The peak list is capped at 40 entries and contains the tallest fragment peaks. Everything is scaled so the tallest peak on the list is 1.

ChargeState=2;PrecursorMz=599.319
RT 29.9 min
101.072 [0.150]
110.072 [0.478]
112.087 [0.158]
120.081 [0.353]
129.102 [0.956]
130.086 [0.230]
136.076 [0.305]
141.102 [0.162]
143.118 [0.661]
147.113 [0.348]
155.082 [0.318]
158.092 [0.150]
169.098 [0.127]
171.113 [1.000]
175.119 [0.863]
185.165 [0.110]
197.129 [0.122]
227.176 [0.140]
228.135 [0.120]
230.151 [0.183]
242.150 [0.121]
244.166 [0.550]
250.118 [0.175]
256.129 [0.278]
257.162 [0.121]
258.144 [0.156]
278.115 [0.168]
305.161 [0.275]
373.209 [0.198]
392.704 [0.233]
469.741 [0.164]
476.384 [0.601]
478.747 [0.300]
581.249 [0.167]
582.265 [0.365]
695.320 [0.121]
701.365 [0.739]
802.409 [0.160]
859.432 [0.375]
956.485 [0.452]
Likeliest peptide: AVAPGTPTMGAPK 99%
Calculated mass: 1196.6223 Da | Matched intensity: 57% | Bond coverage: 7 of 12 | From protein: Myotubularin-related protein 5 (SBF1, O95248) | Taxon: Homo sapiens | Observed mass: 1196.623 Da
Marked peaks:
y1 147.113
y2 244.166
y7 701.365
y8 802.409
y9 859.432
y10 956.485
y10^2 478.747
b2 171.113
b3 242.150
y1-18 129.102
y1-17 130.086
y8-18^2 392.704
y10-18^2 469.741
a2 143.118
internal AP-28 141.102
internal PG 155.082
internal AP 169.098
internal PGT 256.129

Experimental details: Taxon: Homo sapiens. Recorded for this sample: material: liver tissue; method: LC-MS/MS, Q Exactive HF. Acquired with HCD fragmentation.